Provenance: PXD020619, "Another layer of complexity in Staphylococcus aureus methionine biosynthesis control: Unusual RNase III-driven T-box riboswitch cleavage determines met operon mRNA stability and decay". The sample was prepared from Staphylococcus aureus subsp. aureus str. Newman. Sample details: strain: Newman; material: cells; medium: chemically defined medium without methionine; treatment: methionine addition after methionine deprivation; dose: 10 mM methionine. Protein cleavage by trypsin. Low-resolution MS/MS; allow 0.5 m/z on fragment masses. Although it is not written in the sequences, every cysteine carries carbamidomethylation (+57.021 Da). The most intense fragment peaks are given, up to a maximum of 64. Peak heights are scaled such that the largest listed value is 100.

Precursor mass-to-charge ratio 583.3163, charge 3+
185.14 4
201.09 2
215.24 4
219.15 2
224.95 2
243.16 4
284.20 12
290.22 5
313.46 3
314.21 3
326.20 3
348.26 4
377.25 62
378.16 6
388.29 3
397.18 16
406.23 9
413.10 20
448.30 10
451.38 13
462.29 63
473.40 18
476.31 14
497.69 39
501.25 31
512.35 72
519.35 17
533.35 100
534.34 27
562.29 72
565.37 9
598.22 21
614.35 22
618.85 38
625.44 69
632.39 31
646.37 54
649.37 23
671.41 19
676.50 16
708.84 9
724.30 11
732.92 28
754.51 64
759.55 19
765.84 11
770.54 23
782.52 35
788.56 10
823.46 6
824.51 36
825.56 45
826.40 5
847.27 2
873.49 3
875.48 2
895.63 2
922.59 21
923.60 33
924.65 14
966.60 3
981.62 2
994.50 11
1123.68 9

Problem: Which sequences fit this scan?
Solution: NK(+8.01)AEFPEVAELDLVR(+10.01), firm, 99%

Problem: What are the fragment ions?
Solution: 185.14 y1, 284.20 y2, 512.35 y4, 625.44 y5, 313.46 y5++, 754.51 y6, 825.56 y7, 649.37 y11++, 451.38 b4, 348.26 b6++, 824.51 b7, 923.60 b8, 462.29 b8++, 994.50 b9, 497.69 b9++, 1123.68 b10, 562.29 b10++, 618.85 b11++, 676.50 b12++, 732.92 b13++, 782.52 b14++, 413.10 b7++ or y7++, 826.40 y7 iso1

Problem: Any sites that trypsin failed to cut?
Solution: No, none.

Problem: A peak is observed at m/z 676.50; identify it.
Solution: For m/z 676.50, the assignment is b12++: the first 12 residues (NKAEFPEVAELD), charge 2+.